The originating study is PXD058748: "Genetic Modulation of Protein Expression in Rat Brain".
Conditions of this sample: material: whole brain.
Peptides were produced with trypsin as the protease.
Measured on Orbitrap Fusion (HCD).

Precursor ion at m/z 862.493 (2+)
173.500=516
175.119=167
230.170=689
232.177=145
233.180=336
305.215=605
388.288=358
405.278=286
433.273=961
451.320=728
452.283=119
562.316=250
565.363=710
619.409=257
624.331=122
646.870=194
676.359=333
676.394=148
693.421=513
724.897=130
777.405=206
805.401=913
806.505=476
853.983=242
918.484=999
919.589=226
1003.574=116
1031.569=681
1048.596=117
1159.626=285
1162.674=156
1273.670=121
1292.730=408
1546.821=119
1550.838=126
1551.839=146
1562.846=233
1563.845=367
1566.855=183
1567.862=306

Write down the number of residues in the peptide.
Residue count: 9.

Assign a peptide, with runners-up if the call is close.
(+304.21)-QENELLQNK(+304.21) 99%

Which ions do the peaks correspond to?
451.32 = y(1) +K(+304.21), 565.36 = y(2) +N, 693.42 = y(3) +Q, 806.51 = y(4) +L, 919.59 = y(5) +L, 1162.67 = y(7) +NE, 433.27 = b(1) +(+304.21)-Q, 562.32 = b(2) +E, 676.36 = b(3) +N, 805.40 = b(4) +E, 918.48 = b(5) +L, 1031.57 = b(6) +L, 1159.63 = b(7) +Q, 1273.67 = b(8) +N, 676.39 = y(3)-NH3, 405.28 = a(1), 777.41 = a(4), 1003.57 = a(6), 853.98 = parent-NH3(2+), 305.22 = whole tag